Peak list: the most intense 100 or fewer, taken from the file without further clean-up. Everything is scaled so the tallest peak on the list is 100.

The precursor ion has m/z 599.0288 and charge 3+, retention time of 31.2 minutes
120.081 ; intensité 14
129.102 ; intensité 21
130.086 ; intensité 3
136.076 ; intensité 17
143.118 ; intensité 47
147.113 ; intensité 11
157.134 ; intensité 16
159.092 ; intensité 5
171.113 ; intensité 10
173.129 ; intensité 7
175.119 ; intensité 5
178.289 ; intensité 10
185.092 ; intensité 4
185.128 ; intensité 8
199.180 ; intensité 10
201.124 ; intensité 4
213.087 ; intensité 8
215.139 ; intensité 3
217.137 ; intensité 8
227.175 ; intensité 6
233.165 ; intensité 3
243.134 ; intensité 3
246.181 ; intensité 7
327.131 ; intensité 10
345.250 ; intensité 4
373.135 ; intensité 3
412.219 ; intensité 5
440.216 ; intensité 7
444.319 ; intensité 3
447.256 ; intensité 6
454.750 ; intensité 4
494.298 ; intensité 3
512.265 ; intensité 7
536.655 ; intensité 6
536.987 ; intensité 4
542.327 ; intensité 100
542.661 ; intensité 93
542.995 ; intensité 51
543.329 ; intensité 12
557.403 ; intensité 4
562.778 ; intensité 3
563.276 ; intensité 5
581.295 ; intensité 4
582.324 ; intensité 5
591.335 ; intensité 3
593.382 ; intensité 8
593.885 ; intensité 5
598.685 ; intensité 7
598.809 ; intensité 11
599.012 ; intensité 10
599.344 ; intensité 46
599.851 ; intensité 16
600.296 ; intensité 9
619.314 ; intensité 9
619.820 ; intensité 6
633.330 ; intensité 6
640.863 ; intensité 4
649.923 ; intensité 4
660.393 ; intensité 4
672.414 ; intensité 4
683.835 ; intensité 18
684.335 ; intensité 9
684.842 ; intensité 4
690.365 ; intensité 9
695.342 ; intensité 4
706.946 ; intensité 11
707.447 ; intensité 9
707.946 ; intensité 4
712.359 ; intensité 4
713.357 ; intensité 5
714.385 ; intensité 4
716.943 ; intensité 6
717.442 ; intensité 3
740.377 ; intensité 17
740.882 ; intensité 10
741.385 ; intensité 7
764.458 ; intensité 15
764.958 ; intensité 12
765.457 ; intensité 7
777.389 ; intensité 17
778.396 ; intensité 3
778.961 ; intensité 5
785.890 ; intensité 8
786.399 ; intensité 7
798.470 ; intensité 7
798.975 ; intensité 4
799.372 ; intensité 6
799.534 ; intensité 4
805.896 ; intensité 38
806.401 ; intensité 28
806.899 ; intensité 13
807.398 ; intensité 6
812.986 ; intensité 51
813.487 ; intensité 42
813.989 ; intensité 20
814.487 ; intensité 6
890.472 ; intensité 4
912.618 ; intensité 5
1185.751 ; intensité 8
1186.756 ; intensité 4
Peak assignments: {"147.113": "y(1)", "246.181": "y(2)", "345.250": "y(3)", "173.129": "y(3)++", "444.319": "y(4)", "557.403": "y(5)", "799.534": "y(7)", "912.618": "y(8)", "1185.751": "y(11)", "593.382": "y(11)++", "649.923": "y(12)++", "706.946": "y(13)++", "764.458": "y(14)++", "812.986": "y(15)++", "542.327": "y(15)+++", "171.113": "b(2)", "129.102": "y(1)-H2O", "130.086": "y(1)-NH3", "143.118": "a(2)", "327.131": "int. PDN", "440.216": "int. LPDN", "542.661": "y(15)+++ 13C", "542.995": "y(15)+++ 13C2", "543.329": "y(15)+++ 13C3", "593.885": "y(11)++ 13C", "707.447": "y(13)++ 13C", "707.946": "y(13)++ 13C2", "764.958": "y(14)++ 13C", "765.457": "y(14)++ 13C2", "813.487": "y(15)++ 13C", "813.989": "y(15)++ 13C2", "814.487": "y(15)++ 13C3", "1186.756": "y(11) 13C"}
Possible peptides:
  GLPDNISSVLNKLVVVK [confident]
Modifications: none
Elemental formula: C81H143N21O24
Intensity explained: 52%
Backbone bonds with an ion: 12 of 16
Measured neutral mass: 1794.065 Da
Residues whose order the peaks leave open: G1-L2, S7-V9, N11-K12

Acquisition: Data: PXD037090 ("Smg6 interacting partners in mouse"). In terms of species, the sample is from Mus musculus. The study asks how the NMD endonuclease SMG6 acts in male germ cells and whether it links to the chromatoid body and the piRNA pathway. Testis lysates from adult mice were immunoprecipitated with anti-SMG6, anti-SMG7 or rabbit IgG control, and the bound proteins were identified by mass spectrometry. Sample details: material: chromatoid body from testis; genotype: Smg6 germ-cell conditional knockout (Ngn3-Cre); extract: DDX4 immunoprecipitation (chromatoid body isolation). Protease: trypsin. How were the spectra acquired? On LTQ Orbitrap Elite, using HCD.